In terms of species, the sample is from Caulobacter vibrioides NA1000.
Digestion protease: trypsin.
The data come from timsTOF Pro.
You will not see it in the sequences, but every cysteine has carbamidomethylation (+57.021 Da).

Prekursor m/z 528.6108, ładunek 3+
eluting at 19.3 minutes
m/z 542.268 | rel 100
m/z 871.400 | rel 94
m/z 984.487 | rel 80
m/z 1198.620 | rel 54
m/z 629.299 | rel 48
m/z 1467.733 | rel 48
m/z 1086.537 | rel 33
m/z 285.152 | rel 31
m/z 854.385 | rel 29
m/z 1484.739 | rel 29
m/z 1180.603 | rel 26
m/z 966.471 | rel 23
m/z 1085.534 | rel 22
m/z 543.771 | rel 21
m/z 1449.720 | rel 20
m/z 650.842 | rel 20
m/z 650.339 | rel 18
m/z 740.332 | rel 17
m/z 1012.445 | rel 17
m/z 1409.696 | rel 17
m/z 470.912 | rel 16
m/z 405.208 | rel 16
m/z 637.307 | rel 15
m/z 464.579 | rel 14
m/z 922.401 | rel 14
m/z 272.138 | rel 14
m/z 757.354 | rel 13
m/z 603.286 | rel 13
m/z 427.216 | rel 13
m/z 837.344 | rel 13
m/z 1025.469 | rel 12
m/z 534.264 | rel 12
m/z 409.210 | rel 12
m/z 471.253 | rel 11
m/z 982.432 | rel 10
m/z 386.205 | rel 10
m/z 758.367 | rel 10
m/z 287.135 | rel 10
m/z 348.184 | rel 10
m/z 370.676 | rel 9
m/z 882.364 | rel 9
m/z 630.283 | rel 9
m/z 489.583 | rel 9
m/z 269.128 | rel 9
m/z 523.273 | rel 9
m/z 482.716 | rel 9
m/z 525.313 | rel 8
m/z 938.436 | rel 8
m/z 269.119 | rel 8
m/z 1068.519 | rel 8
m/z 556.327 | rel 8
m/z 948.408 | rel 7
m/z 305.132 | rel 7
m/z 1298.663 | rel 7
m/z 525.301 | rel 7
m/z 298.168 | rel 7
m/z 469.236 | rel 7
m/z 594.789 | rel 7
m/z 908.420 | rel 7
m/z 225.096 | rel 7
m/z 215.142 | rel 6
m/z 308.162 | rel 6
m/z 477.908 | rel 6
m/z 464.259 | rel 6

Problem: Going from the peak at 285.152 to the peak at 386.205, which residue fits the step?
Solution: The gap equals 101.053 and corresponds to threonine (T), which has a residue mass of 101.048.

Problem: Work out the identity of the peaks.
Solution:
m/z 348.184: y4
m/z 405.208: y5 +G
m/z 542.268: y6 +H
m/z 629.299: y7 +S
m/z 757.354: y8 +Q
m/z 871.400: y9 +N
m/z 984.487: y10 +I
m/z 1085.534: y11 +T
m/z 1198.620: y12 +L
m/z 650.339: y13++ +T
m/z 1484.739: y15 +GQ
m/z 285.152: b3 +VGQ
m/z 386.205: b4 +T
m/z 740.332: y8-NH3
m/z 370.676: y8-NH3++
m/z 854.385: y9-NH3
m/z 966.471: y10-H2O
m/z 1068.519: y11-NH3
m/z 534.264: y11-H2O++
m/z 1180.603: y12-H2O
m/z 1409.696: y14-H2O
m/z 1467.733: y15-NH3
m/z 225.096: int SH
m/z 287.135: int GQT
m/z 650.842: y13++ iso1

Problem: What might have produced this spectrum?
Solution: VGQTLTINQSHGGSGK
Estimated probability: 99%

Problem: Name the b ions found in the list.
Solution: b3 and b4.